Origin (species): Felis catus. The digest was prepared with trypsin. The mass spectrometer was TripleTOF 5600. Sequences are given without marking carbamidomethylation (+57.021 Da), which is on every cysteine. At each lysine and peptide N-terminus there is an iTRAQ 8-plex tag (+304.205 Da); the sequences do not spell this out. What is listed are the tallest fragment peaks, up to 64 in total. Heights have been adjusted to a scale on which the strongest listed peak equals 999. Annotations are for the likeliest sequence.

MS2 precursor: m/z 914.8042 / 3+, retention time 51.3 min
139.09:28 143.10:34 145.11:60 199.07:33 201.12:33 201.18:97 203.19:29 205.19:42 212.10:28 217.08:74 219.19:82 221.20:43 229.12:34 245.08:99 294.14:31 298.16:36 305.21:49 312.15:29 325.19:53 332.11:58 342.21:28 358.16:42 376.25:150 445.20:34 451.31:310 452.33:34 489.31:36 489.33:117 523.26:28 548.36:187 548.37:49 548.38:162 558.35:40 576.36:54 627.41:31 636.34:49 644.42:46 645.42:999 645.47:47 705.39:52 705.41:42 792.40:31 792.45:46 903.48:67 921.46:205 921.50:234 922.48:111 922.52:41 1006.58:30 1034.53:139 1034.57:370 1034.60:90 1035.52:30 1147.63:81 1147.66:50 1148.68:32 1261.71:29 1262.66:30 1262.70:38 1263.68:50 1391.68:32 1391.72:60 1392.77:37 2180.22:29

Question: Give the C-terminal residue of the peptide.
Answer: K, lysine.

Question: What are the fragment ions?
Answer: y(1) +K (451.31) | y(2) +P (548.37) | y(3) +P (645.42) | b(1) +A (376.25) | b(2) +L (489.33) | b(3) +S (576.36) | b(4) +E (705.41) | b(5) +S (792.45) | b(6) +E (921.50) | b(7) +L (1034.57) | b(8) +I (1147.66) | b(9) +D (1262.66) | b(10) +E (1391.72) | y(3)-H2O (627.41) | b(3)-H2O (558.35) | b(6)-H2O (903.48) | int. LS (201.12) | int. ID (229.12) | int. SED (332.11) | int. IDE (358.16) | int. DELS (445.20)

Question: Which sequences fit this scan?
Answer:
1) ALSESELIDELSEDFDPPK [0.99]

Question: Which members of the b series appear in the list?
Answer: b1, b2, b3, b4, b5, b6, b7, b8, b9 and b10.

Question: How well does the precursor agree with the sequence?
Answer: The m/z should be 914.8109 in theory, so the error is -7.3 ppm.

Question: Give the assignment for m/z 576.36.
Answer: The signal at m/z 576.36 corresponds to b(3), namely the first 3 residues (ALS), charge 1+.